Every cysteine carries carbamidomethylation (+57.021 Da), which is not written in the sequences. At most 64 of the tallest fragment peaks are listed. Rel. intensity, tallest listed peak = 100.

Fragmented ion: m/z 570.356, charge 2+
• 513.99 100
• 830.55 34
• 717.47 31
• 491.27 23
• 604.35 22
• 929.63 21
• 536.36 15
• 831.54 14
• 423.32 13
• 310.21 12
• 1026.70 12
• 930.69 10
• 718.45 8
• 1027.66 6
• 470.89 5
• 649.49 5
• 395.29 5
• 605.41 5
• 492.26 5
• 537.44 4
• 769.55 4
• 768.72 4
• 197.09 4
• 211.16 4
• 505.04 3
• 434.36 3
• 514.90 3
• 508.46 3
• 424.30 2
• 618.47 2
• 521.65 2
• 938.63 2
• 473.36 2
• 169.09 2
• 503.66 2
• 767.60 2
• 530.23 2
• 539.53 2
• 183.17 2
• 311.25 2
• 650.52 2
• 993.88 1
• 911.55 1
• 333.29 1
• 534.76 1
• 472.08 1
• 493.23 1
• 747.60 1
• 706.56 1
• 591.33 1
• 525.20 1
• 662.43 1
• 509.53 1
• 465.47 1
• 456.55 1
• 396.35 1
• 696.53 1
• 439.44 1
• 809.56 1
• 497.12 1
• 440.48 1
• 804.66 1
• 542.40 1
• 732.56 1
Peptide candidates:
  IPVLLLGTGEK - 0.99
Modified residues: none
Monoisotopic mass: 1138.6962 Da
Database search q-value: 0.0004
Protein match: Signal recognition particle protein (ffh, Q601Z1)
Protein positions: 266-276
Protein's organism: Mesomycoplasma hyopneumoniae
Measured neutral mass: 1138.697 Da
Order not fixed by the main ion series: T8-K11
Peak assignments:
• 513.99 100 y(10)^2+
• 830.55 34 y(8)
• 717.47 31 y(7)
• 491.27 23 y(5)
• 604.35 22 y(6)
• 929.63 21 y(9)
• 536.36 15 b(5)
• 831.54 14 y(8) isotope
• 423.32 13 b(4)
• 310.21 12 b(3)
• 1026.70 12 y(10)
• 930.69 10 y(9) isotope
• 718.45 8 y(7) isotope
• 1027.66 6 y(10) isotope
• 470.89 5 ?
• 649.49 5 b(6)
• 395.29 5 a(4)
• 605.41 5 y(6) isotope
• 492.26 5 y(5) isotope
• 537.44 4 b(5) isotope
• 769.55 4 ?
• 768.72 4 ?
• 197.09 4 ?
• 211.16 4 b(2)
• 505.04 3 ?
• 434.36 3 y(4)
• 514.90 3 ?
• 508.46 3 a(5)
• 424.30 2 b(4) isotope
• 618.47 2 ?
• 521.65 2 ?
• 938.63 2 ?
• 473.36 2 ?
• 169.09 2 ?
• 503.66 2 ?
• 767.60 2 ?
• 530.23 2 ?
• 539.53 2 ?
• 183.17 2 ?
• 311.25 2 ?
• 650.52 2 b(6) isotope
• 993.88 1 ?
• 911.55 1 ?
• 333.29 1 ?
• 534.76 1 ?
• 472.08 1 ?
• 493.23 1 ?
• 747.60 1 ?
• 706.56 1 ?
• 591.33 1 ?
• 525.20 1 ?
• 662.43 1 ?
• 509.53 1 ?
• 465.47 1 ?
• 456.55 1 ?
• 396.35 1 ?
• 696.53 1 ?
• 439.44 1 ?
• 809.56 1 ?
• 497.12 1 ?
• 440.48 1 ?
• 804.66 1 ?
• 542.40 1 ?
• 732.56 1 ?

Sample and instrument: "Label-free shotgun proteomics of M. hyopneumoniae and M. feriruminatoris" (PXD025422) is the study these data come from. The study covers Mesomycoplasma hyopneumoniae 232 and Mycoplasma feriruminatoris. Sample details: strain: 232; material: cells; medium: Hayflick medium without glucose with 0.5% sodium pyruvate; time: 48 h growth. The protease here was trypsin. The spectra come from LTQ Orbitrap Velos, and fragmentation was by CID. The fragment scans are low resolution (about ±0.5 m/z).